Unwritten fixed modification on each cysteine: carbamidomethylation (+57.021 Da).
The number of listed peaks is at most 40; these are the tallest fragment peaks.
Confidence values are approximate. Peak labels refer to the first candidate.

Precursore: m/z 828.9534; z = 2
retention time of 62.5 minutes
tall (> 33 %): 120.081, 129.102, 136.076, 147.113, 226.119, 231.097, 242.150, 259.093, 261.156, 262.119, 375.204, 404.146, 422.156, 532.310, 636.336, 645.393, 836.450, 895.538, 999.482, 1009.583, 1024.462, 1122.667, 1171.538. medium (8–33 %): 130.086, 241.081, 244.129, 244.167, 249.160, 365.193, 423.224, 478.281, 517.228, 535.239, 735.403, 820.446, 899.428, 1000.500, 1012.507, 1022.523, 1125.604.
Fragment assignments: 147.113 -> y1 +K; 261.156 -> y2 +N; 532.310 -> y5 +GTL; 645.393 -> y6 +I; 895.538 -> y8 +HL; 1009.583 -> y9 +N; 1122.667 -> y10 +L; 259.093 -> b2 +EE; 422.156 -> b3 +Y; 535.239 -> b4 +I; 899.428 -> b7 +LNH; 1012.507 -> b8 +L; 1125.604 -> b9 +I; 129.102 -> y1-H2O; 130.086 -> y1-NH3; 244.129 -> y2-NH3; 241.081 -> b2-H2O; 404.146 -> b3-H2O; 517.228 -> b4-H2O; 231.097 -> a2; 820.446 -> parent-NH3^2; 365.193 -> LNH internal; 478.281 -> ILNH internal; 136.076 -> Y immonium
Putative IDs:
  EEYILNHLIGTLNK: firm
Mods: none; Chemical formula: C75H121N19O23; Theoretical neutral mass: 1655.8883 Da; Mass error: +2.4 ppm; Cleavages seen: 10 of 13; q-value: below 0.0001; Measured neutral mass: 1655.892 Da

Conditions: Peptides were generated by digestion with trypsin. Which fragmentation method? HCD.